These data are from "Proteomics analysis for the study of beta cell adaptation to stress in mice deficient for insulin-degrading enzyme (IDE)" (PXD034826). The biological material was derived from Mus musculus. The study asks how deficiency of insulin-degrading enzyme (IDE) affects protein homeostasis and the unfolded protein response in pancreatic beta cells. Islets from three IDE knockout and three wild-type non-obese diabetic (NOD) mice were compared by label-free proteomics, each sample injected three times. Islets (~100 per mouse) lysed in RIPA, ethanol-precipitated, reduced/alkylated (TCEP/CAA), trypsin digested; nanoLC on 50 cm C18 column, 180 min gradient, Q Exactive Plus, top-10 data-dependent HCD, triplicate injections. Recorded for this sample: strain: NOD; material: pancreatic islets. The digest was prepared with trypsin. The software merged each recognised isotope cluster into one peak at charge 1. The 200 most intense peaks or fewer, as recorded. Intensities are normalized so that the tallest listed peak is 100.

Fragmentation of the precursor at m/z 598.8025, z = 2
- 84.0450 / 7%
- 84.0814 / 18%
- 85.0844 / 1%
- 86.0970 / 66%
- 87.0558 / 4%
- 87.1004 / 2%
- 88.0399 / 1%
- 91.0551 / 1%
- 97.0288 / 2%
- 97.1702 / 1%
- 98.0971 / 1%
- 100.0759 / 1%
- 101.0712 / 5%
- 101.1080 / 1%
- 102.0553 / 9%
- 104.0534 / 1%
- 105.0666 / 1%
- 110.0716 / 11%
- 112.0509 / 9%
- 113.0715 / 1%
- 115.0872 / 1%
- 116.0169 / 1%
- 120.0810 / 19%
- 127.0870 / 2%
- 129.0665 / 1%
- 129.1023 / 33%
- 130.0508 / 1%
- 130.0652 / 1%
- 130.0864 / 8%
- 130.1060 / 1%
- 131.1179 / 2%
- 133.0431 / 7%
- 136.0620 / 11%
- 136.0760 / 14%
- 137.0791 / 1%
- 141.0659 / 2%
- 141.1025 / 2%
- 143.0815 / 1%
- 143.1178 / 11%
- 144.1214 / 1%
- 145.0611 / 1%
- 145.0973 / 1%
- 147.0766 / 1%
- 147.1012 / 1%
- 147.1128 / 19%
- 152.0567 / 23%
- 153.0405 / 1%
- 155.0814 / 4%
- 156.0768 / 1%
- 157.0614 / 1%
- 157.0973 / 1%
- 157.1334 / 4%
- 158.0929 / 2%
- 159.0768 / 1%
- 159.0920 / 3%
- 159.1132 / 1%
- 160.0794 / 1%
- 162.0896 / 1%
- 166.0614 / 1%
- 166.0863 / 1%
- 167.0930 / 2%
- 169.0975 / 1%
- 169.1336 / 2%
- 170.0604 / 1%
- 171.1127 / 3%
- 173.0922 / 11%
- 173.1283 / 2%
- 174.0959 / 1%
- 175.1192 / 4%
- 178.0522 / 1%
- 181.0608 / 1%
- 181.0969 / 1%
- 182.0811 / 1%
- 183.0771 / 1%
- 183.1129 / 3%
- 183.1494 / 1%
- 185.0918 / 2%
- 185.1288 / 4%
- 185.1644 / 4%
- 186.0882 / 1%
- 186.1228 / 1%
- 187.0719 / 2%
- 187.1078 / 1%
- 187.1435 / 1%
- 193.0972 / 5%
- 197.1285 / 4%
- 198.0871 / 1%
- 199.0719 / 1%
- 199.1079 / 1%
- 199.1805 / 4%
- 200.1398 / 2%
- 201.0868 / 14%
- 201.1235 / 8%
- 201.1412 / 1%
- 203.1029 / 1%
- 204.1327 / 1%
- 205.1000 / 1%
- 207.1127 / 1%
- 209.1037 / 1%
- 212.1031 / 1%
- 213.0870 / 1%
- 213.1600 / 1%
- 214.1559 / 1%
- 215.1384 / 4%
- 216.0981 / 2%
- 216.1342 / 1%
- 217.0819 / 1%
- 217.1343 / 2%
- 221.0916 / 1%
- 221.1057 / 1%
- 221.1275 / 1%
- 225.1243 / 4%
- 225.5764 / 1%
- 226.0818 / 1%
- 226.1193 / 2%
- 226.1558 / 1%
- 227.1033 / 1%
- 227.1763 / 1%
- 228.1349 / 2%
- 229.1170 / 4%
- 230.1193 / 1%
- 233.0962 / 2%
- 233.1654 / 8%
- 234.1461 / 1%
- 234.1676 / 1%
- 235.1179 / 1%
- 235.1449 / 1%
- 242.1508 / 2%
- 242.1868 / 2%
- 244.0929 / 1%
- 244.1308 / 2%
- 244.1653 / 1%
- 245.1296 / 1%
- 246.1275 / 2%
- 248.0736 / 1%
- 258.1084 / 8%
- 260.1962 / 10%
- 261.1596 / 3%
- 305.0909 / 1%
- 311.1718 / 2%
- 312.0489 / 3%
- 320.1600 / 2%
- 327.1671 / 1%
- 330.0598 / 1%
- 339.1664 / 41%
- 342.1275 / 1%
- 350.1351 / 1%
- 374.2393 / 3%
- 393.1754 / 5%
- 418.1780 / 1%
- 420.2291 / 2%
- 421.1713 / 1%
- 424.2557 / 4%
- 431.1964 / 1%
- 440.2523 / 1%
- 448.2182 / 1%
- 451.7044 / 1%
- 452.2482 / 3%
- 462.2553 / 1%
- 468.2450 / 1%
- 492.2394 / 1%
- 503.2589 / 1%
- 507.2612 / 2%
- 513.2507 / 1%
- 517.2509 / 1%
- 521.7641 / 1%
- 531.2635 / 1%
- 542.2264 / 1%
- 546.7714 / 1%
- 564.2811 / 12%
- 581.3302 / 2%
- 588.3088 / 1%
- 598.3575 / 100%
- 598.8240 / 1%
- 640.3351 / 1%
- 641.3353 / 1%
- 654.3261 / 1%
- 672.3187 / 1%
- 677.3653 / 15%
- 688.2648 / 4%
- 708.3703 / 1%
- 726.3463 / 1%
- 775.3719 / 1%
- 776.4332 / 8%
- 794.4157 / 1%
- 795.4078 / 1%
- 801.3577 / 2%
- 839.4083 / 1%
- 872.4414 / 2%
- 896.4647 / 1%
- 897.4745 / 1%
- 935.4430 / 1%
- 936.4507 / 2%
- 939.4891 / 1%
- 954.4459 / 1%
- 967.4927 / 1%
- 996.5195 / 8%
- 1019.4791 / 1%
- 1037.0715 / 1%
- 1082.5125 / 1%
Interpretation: AEGYVIGSC(cam)IK, 99%
Mods: carbamidomethylation on C9
Elemental formula: C52H85N13O17S
Precursor error: -0.2 ppm
Matched intensity: 39%
Bonds covered: 9 of 10
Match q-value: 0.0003
Precursor neutral mass: 1195.590 Da
What each peak is: [(86.0970, "immonium L/I"), (129.1023, "y1-H2O"), (147.1128, "y1"), (84.0814, "immonium K-NH3"), (677.3653, "y6"), (136.0760, "immonium Y"), (201.0868, "b2"), (564.2811, "y5"), (173.0922, "a2"), (260.1962, "y2"), (102.0553, "immonium E"), (776.4332, "y7"), (258.1084, "b3"), (996.5195, "y9"), (130.0864, "y1-NH3"), (84.0450, "immonium E-H2O"), (133.0431, "immonium C(cam)"), (393.1754, "a4"), (507.2612, "y4"), (87.1004, "immonium L/I 13C"), (420.2291, "y3"), (320.1600, "GYV internal"), (242.1868, "y2-H2O"), (305.0909, "GSC(cam) internal"), (350.1351, "EGY internal"), (421.1713, "b4"), (939.4891, "y8"), (183.0771, "b2-H2O"), (85.0844, "immonium K-NH3 13C"), (137.0791, "immonium Y 13C"), (101.1080, "immonium K"), (418.1780, "IGSC(cam) internal"), (174.0959, "a2 13C")]